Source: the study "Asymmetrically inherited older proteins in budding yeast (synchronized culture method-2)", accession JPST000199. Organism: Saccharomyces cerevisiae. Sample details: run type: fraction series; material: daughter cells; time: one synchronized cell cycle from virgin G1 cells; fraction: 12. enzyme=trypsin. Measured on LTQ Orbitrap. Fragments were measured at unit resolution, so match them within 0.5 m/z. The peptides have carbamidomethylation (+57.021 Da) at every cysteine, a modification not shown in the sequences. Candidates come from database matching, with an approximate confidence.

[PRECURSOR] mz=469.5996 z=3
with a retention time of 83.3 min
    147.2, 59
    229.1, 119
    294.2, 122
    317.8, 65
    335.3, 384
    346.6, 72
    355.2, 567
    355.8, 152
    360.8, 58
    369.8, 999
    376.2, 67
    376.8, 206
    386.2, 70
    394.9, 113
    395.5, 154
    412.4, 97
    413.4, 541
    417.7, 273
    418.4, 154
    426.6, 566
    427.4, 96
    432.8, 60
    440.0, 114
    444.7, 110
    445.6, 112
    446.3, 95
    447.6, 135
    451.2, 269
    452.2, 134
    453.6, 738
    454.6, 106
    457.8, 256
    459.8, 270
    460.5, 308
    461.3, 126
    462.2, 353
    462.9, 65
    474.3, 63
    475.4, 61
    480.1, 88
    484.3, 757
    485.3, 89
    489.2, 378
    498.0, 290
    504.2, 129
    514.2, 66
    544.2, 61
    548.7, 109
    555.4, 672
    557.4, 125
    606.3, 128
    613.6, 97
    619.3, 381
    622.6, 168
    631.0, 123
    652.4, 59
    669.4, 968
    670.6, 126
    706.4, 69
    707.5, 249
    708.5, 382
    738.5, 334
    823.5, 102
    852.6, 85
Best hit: unknown
Precursor neutral mass: 1405.777 Da